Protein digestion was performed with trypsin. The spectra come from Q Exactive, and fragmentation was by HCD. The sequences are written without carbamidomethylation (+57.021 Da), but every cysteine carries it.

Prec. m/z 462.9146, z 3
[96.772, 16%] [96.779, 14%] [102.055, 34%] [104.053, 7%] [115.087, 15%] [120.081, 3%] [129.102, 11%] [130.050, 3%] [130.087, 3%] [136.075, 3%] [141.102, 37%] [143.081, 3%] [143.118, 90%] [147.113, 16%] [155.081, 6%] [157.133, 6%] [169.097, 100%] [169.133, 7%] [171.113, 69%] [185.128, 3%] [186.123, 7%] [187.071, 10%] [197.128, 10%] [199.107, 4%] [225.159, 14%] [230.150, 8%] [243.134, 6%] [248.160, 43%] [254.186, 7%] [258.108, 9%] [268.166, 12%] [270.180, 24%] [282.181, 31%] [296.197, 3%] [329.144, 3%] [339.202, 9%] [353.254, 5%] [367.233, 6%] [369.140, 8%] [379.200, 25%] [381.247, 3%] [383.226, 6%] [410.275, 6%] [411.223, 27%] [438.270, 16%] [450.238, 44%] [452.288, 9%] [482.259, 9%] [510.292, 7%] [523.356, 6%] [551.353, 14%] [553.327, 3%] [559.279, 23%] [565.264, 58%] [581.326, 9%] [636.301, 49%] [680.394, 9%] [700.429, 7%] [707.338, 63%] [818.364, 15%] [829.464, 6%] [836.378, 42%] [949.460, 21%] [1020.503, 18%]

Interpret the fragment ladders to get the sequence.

In neutral form, the 3+ precursor at m/z 462.9146 has a mass of 1385.722 Da.

Start at 19.018 (water plus a proton) and follow the y series from the C-terminus:
y1 147.113: +128.095 = K
y2 248.160: +101.047 = T
y3 379.200: +131.040 = M
y4 450.238: +71.038 = A
y5 565.264: +115.026 = D
y6 636.301: +71.037 = A
y7 707.338: +71.037 = A
y8 836.378: +129.040 = E
y9 949.460: +113.082 = L/I
y10 1020.503: +71.043 = A
Delta (MH+ - last y): 366.23 = an unresolved gap

b ladder, starting at 1.007 for a proton, read from the N-terminus:
b2 171.113: +170.106 = a gap that could be A + V, or G + L/I
b3 270.180: +99.067 = V
b4 367.233: +97.053 = P
b5 438.270: +71.037 = A
b6 551.353: +113.083 = L/I
b7 680.394: +129.041 = E

Putting the steps together: [gap 170.106]VPALEAADAMTK. This is not a full sequence. L is written for L/I.

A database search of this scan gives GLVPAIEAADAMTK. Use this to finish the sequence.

GL weighs 170.106, for the gap of 170.106.
The peptide's calculated mass is 1385.722 Da.

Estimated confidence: 99%
Peak assignments: y_1 147.11, y_2 248.16, y_3 379.20, y_4 450.24, y_5 565.26, y_6 636.30, y_7 707.34, y_8 836.38, y_9 949.46, y_10 1020.50, y_11++ 559.28, b_2 171.11, b_3 270.18, b_4 367.23, b_5 438.27, b_6 551.35, b_7 680.39, y_1-H2O 129.10, y_1-NH3 130.09, y_2-H2O 230.15, y_8-H2O 818.36, a_2 143.12, a_5 410.28, a_6 523.36, internal-AA-CO 115.09, internal-PA-CO 141.10, internal-AA 143.08, internal-AI-CO 157.13, internal-PA 169.10, internal-VP-CO 169.13, internal-AI 185.13, internal-AD 187.07, internal-VP 197.13, internal-IE 243.13, internal-AAD 258.11, internal-VPA 268.17, internal-PAI 282.18, internal-AADA 329.14, internal-LVPA 381.25, internal-PAIE 411.22, internal-PAIEA 482.26, immonium E 102.06, immonium M 104.05